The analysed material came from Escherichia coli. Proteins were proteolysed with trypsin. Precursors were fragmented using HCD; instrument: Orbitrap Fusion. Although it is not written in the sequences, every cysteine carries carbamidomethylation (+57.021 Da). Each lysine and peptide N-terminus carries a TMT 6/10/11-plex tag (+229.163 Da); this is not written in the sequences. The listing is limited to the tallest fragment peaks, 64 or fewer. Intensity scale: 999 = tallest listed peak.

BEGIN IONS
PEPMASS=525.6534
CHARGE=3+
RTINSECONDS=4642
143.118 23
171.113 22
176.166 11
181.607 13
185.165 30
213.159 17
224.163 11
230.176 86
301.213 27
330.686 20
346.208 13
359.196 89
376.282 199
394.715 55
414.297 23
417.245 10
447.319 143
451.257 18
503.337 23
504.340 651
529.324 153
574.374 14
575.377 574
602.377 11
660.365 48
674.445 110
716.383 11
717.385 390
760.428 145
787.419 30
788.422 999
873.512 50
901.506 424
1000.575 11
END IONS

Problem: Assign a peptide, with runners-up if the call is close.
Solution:
* ALDMGALVAGAK, confident

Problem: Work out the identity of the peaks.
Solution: 224.16 = y2++, 301.21 = b1, 376.28 = y1, 414.30 = b2, 447.32 = y2, 504.34 = y3, 529.32 = b3, 575.38 = y4, 660.37 = b4, 674.45 = y5, 717.39 = b5, 760.43 = a6, 788.42 = b6, 873.51 = a7, 901.51 = b7, 1000.58 = b8